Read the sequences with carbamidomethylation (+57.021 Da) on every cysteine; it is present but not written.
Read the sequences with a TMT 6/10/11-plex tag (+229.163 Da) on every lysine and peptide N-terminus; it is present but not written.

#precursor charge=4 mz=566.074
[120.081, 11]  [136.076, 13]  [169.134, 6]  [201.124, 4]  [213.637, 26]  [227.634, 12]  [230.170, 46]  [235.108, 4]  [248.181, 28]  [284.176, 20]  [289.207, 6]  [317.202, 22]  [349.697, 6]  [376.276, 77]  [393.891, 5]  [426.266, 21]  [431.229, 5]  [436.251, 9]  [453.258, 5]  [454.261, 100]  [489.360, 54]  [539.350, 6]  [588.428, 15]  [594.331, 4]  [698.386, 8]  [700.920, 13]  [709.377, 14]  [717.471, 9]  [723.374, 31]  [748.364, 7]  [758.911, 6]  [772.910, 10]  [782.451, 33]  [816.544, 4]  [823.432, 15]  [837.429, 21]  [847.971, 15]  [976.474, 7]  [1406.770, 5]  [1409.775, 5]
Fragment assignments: immonium Y = 136.076; b2(2+) = 227.634; tag ion = 230.170; internal YA = 235.108; b3(2+) = 284.176; a1 = 289.207; b1 = 317.202; b4(2+) = 349.697; y1 = 376.276; a2 = 426.266; b5(2+) = 431.229; b2-H2O = 436.251; b2 = 454.261; y2 = 489.360; a3 = 539.350; y3 = 588.428; b8(2+) = 594.331; b4 = 698.386; y10(2+) = 700.920; y4 = 717.471; b10(2+) = 723.374; b11(2+) = 772.910; y11(2+) = 782.451; y5 = 816.544; b12(2+) = 837.429; y12(2+) = 847.971
Suggested sequence: SHLMYAVREEVEVLK - 99%
Modified residues: only the fixed ones
Formula: C96[13C]8H171N23[15N]2O28S
Calculated mass: 2260.2655 Da
Observed mass: 2260.267 Da
Stretches of unproven order: A6-R8

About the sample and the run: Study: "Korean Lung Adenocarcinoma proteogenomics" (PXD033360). Sample organism: Homo sapiens. Sample conditions: material: lung tissue; clinical group: never-smoker lung adenocarcinoma without EGFR or ALK alteration; extract: tryptic peptides, high-pH reversed-phase fraction, global proteome; fraction: 21. Digestion enzyme: trypsin. Data were collected with HCD fragmentation on Q Exactive.